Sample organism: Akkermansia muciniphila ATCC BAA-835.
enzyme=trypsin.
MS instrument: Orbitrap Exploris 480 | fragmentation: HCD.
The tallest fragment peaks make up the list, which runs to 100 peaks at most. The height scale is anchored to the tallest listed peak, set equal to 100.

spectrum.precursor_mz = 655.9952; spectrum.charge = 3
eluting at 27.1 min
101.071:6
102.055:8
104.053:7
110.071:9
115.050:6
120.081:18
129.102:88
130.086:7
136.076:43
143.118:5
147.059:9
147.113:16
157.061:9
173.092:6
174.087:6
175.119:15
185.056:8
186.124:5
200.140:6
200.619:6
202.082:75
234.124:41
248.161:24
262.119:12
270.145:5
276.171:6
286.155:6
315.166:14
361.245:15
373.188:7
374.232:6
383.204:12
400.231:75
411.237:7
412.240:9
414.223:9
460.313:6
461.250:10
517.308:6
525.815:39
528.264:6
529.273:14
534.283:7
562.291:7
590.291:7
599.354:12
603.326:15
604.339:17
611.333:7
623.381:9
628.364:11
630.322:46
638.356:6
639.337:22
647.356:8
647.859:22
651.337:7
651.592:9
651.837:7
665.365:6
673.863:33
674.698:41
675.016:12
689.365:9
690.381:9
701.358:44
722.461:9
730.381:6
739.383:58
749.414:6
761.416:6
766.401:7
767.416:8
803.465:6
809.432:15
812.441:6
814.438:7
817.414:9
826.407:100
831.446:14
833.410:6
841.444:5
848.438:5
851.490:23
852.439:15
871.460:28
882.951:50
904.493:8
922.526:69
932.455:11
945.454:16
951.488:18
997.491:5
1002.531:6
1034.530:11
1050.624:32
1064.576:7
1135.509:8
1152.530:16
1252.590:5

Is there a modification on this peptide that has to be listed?
Modified: yes (propionamide on C4).

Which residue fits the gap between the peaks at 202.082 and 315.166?
Taking the difference yields 113.084, in agreement with leucine or isoleucine (L/I), residue mass 113.084.

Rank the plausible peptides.
SNLC[Propionamide]MGRVYGLATEPGAR
Assignment confidence: high, 90%

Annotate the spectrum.
Imm-E: 102.055
Imm-M: 104.053
Imm-Y: 136.076
AT internal: 173.092
a2: 174.087
y1: 175.119
b2-NH3: 185.056
y4++: 200.619
b2: 202.082
y3-NH3: 286.155
b3: 315.166
y4-NH3: 383.204
y4: 400.231
y5: 529.273
y6: 630.322
y13++: 673.863
y7: 701.358
y14-H2O++: 730.381
y14++: 739.383
y8: 814.438
y15++: 826.407
y9: 871.460
y16++: 882.951
y10: 1034.530
b10-NH3: 1135.509
b10: 1152.530

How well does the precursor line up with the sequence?
theoretical_mz=655.9926; error=+3.9 ppm.